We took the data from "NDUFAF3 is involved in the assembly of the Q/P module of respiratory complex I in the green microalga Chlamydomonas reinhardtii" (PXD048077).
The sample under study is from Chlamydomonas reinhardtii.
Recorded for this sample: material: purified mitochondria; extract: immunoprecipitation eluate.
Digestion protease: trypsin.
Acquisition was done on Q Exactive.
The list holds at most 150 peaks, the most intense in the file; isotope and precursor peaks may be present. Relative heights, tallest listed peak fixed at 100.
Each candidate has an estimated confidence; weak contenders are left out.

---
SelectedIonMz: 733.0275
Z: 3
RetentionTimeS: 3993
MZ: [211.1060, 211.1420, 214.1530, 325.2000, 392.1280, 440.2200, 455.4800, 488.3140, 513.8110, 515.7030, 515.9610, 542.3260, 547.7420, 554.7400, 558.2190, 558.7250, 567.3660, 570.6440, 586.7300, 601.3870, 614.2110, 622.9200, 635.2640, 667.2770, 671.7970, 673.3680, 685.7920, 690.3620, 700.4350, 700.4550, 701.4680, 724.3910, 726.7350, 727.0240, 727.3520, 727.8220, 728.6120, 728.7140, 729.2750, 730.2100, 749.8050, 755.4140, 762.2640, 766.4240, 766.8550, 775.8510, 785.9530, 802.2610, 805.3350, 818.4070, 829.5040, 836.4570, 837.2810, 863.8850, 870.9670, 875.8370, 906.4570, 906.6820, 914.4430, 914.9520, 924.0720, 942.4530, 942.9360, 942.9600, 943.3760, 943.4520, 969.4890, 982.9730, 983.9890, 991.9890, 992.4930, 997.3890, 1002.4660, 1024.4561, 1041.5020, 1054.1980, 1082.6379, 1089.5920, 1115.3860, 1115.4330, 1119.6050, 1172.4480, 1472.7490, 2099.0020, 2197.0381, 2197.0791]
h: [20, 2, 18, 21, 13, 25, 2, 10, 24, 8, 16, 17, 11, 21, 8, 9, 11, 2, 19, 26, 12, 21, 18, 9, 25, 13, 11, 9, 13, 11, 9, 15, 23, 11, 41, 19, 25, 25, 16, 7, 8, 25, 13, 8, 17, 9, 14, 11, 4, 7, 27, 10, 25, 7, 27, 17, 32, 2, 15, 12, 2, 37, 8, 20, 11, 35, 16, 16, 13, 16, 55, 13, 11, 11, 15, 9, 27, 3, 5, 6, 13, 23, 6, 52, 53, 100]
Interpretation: VDVGMSHGC[+57.0215]GDGPVEVLEVLK (prob. 99%)
Monoisotopic mass: 2196.0555 Da
Mass error: +2.4 ppm
Cleavages seen: 10 of 20
Protein match: Calcineurin-like phosphoesterase domain-containing protein (CHLRE_17g718800v5, A0A2K3CQ45)
Residues: 342-362
Ions assigned: y4 at 488.3140; b11 2+ at 558.2190; b11 2+ iso1 at 558.7250; b12 2+ at 586.7300; y5 at 601.3870; b13 2+ at 635.2640; y6 at 700.4550; p-H2O 3+ at 727.0240; p-NH3 3+ at 727.3520; y7 at 829.5040; y18 2+ at 942.4530; y18 2+ iso1 at 942.9600; b9 at 943.3760; y19-H2O 2+ at 982.9730; y19 2+ at 991.9890; y10 at 1082.6379; b11 at 1115.4330; b12 at 1172.4480; p at 2197.0791